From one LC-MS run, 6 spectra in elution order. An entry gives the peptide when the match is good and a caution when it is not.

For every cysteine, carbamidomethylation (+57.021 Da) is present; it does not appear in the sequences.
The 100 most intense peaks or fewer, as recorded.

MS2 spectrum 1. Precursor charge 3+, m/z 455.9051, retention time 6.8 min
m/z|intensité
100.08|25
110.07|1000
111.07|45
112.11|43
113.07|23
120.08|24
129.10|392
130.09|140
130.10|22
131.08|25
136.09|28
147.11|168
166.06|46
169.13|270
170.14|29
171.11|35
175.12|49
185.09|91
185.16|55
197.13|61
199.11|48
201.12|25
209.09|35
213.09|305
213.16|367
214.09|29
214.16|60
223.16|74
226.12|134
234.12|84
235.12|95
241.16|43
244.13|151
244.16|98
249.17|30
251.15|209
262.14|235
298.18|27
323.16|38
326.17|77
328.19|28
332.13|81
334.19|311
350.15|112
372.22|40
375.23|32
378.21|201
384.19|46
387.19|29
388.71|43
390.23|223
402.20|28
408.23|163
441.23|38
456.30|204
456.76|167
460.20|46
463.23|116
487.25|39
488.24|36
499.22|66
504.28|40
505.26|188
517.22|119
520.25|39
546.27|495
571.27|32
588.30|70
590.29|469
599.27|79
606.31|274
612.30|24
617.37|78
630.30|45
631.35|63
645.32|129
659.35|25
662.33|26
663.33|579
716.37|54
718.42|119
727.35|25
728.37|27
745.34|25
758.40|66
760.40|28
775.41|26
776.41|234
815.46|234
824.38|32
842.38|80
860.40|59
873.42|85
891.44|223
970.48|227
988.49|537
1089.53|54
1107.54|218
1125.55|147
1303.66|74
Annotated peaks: none made
Best hit: unidentified
Neutral mass: 1364.693 Da

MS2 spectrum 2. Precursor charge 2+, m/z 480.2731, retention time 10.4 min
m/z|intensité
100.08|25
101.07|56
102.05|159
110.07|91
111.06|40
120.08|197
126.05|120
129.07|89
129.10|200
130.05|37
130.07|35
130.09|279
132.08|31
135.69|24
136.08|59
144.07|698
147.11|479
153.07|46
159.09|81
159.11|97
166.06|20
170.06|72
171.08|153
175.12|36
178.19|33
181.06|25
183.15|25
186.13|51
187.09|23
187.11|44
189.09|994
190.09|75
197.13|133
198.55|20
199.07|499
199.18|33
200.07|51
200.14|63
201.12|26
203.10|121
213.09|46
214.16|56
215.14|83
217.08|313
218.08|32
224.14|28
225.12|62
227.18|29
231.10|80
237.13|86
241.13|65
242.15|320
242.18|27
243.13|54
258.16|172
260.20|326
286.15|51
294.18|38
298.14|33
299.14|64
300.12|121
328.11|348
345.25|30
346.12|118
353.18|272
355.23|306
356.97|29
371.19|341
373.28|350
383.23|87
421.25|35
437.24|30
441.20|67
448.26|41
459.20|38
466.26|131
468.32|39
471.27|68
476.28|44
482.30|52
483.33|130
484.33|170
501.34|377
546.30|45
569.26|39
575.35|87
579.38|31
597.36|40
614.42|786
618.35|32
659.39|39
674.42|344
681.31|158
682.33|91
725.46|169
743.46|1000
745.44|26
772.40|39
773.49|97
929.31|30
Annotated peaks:
* 147.11 = y1 +K
* 260.20 = y2 +L
* 373.28 = y3 +L
* 501.34 = y4 +Q
* 614.42 = y5 +I
* 743.46 = y6 +E
* 217.08 = b2 +DT
* 346.12 = b3 +E
* 459.20 = b4 +I
* 129.10 = y1-H2O
* 130.09 = y1-NH3
* 483.33 = y4-H2O
* 725.46 = y6-H2O
* 199.07 = b2-H2O
* 328.11 = b3-H2O
* 441.20 = b4-H2O
* 569.26 = b5-H2O
* 189.09 = a2
* 199.18 = int. LL-CO
* 203.10 = int. TE-CO
* 213.09 = int. TE-H2O
* 214.16 = int. IQ-CO
* 215.14 = int. EI-CO
* 225.12 = int. EI-H2O
* 227.18 = int. LL
* 231.10 = int. TE
* 242.15 = int. IQ
* 243.13 = int. EI
* 353.18 = int. EIQ-H2O
* 355.23 = int. IQL
* 371.19 = int. EIQ
* 468.32 = int. IQLL
* 101.07 = imm. Q
* 102.05 = imm. E
* 190.09 = a2 isotope
* 200.07 = b2-H2O isotope
* 218.08 = b2 isotope
Best hit: DTEIQLLK
Reliability: 65%
Competing matches: ESEIQLLK (prob. 25%)
Neutral mass: 958.532 Da

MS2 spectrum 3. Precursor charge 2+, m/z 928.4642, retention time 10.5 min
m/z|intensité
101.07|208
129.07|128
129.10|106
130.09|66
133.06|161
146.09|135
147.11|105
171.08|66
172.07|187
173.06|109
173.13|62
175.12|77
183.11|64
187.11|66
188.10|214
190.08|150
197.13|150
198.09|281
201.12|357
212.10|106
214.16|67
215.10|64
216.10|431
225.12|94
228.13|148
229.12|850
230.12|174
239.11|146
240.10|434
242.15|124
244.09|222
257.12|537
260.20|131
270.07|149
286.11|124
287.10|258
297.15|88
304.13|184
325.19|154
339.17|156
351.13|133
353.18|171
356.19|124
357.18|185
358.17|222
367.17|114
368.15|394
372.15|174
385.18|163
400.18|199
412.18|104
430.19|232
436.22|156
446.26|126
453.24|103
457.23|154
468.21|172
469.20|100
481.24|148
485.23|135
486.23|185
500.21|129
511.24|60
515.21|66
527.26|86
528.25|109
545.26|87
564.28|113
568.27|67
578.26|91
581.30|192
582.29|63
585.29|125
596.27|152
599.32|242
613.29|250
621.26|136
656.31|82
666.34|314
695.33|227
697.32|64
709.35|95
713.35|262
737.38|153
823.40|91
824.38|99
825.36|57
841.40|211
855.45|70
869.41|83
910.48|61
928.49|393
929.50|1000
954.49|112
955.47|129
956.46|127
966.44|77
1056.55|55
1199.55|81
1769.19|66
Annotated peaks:
* 133.06 = y1 +N
* 190.08 = y2 +G
* 304.13 = y3 +N
* 545.26 = y5 +QL
* 229.12 = b2 +VE
* 457.23 = b4 +ID
* 585.29 = b5 +Q
* 713.35 = b6 +Q
* 841.40 = b7 +Q
* 954.49 = b8 +L
* 172.07 = y2-H2O
* 173.06 = y2-NH3
* 286.11 = y3-H2O
* 287.10 = y3-NH3
* 400.18 = y4-NH3
* 528.25 = y5-NH3
* 656.31 = y6-NH3
* 568.27 = b5-NH3
* 695.33 = b6-H2O
* 823.40 = b7-H2O
* 824.38 = b7-NH3
* 201.12 = a2
* 356.19 = int. QLN
* 357.18 = int. IDQ
* 358.17 = int. TQQ
* 372.15 = int. DQQ
* 385.18 = int. QQQ
* 485.23 = int. IDQQ
* 486.23 = int. TQQQ
* 500.21 = int. DQQQ
* 101.07 = imm. Q
Best hit: VEIDQQQLTQQQLNGN
Reliability: 98%
Bond coverage: 10 of 15 | Neutral mass: 1854.914 Da | Order not shown by the fragments: V1-E2, I3-D4, T9-Q11, Q12-L13

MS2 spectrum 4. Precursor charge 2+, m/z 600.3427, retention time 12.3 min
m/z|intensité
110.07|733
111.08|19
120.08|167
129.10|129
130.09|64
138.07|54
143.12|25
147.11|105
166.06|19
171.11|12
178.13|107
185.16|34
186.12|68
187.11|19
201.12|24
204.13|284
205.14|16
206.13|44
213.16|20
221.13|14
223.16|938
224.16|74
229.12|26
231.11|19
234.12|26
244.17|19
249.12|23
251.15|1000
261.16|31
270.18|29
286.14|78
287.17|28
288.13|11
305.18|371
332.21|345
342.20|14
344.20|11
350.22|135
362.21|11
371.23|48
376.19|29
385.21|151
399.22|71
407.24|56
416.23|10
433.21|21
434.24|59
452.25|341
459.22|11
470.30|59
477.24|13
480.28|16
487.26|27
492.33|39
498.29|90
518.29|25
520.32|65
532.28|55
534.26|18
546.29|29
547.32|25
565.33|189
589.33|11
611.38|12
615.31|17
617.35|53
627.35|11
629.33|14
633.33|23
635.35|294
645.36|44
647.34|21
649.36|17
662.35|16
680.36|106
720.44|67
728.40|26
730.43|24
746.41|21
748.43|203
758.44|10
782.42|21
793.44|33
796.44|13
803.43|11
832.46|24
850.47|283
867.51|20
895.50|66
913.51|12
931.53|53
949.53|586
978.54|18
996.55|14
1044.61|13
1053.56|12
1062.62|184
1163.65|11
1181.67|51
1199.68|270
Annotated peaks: none made
Best hit: no reliable match
Neutral mass: 1198.671 Da

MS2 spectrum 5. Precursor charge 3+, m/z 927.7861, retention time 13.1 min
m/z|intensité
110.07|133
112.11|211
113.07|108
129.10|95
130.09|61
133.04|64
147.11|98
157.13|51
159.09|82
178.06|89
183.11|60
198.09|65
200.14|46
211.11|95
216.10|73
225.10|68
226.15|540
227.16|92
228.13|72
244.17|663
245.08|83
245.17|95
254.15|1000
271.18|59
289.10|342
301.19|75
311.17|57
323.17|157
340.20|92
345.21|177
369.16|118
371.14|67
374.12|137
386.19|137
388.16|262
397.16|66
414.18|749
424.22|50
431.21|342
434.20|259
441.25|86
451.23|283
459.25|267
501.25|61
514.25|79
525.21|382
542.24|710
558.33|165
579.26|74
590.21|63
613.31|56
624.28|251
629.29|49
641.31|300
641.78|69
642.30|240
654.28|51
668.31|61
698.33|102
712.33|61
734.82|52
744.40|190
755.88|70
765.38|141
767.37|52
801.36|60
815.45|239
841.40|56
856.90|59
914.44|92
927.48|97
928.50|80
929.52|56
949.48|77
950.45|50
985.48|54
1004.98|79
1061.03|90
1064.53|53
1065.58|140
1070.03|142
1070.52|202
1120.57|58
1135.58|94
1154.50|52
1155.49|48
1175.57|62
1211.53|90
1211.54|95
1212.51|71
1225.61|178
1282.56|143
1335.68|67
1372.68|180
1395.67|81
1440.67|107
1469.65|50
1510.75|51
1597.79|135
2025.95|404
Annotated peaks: none made
Best hit: not identified
Neutral mass: 2780.336 Da

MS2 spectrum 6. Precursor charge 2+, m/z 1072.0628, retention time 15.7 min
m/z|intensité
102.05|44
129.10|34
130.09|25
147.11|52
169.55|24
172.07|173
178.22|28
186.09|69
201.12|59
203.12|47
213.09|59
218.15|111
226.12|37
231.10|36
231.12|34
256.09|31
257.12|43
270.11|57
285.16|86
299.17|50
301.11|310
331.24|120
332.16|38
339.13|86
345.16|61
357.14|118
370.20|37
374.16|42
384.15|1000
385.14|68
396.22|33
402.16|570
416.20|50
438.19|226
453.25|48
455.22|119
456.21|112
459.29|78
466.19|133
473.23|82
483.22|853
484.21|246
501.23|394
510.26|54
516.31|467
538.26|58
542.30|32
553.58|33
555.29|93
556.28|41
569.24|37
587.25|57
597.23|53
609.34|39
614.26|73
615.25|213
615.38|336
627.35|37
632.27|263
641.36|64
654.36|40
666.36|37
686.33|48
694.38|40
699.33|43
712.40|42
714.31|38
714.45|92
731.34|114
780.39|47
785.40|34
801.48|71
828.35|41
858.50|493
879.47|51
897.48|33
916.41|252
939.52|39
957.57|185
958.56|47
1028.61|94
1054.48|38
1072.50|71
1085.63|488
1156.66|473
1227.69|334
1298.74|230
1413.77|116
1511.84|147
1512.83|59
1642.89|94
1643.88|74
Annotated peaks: none made
Best hit: unknown
Neutral mass: 2142.111 Da

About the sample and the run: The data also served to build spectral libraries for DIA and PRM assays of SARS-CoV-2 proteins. enzyme=trypsin. The mass spectrometer was Orbitrap Fusion Lumos.